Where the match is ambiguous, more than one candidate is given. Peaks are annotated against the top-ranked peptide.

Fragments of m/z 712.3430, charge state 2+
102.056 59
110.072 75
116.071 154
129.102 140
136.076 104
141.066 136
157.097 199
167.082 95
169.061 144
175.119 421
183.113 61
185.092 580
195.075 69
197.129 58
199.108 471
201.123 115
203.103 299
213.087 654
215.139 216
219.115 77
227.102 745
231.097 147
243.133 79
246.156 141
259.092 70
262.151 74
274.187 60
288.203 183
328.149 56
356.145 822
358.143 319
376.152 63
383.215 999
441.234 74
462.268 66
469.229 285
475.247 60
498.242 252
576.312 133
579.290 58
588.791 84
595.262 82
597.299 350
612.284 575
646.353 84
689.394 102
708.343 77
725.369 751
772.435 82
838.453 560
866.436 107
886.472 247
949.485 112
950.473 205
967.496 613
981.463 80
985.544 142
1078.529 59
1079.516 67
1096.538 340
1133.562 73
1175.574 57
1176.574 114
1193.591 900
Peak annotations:
| m/z | ion |
|---|---|
| 175.12 | y1 +R |
| 246.16 | y2 +A |
| 383.22 | y3 +H |
| 498.24 | y4 +D |
| 612.28 | y5 +N |
| 725.37 | y6 +L |
| 838.45 | y7 +L |
| 967.50 | y8 +E |
| 1096.54 | y9 +E |
| 1193.59 | y10 +P |
| 597.30 | y10++ |
| 231.10 | b2 +(ac)-TS |
| 328.15 | b3 +P |
| 595.26 | y5-NH3 |
| 708.34 | y6-NH3 |
| 949.49 | y8-H2O |
| 950.47 | y8-NH3 |
| 475.25 | y8-H2O++ |
| 1078.53 | y9-H2O |
| 1079.52 | y9-NH3 |
| 1175.57 | y10-H2O |
| 1176.57 | y10-NH3 |
| 588.79 | y10-NH3++ |
| 213.09 | b2-H2O |
| 116.07 | a1 |
| 203.10 | a2 |
| 157.10 | internal SP-CO |
| 167.08 | internal SP-H2O |
| 185.09 | internal SP |
| 199.11 | internal PE-CO |
| 215.14 | internal EL-CO |
| 227.10 | internal PE |
| 243.13 | internal EL |
| 259.09 | internal EE |
| 356.15 | internal PEE |
| 469.23 | internal PEEL |
| 102.06 | E immonium |
| 110.07 | H immonium |
Top candidate: (ac)-TSPEELLNDHAR (confidence 0.99)
PTMs: acetylation on the N-terminus; Formula: C59H94N18O23; Calculated monoisotopic mass: 1422.6739 Da; Order taken from the database: T1-S2

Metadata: organism=Homo sapiens. Digest: trypsin. Fragmentation mode: HCD.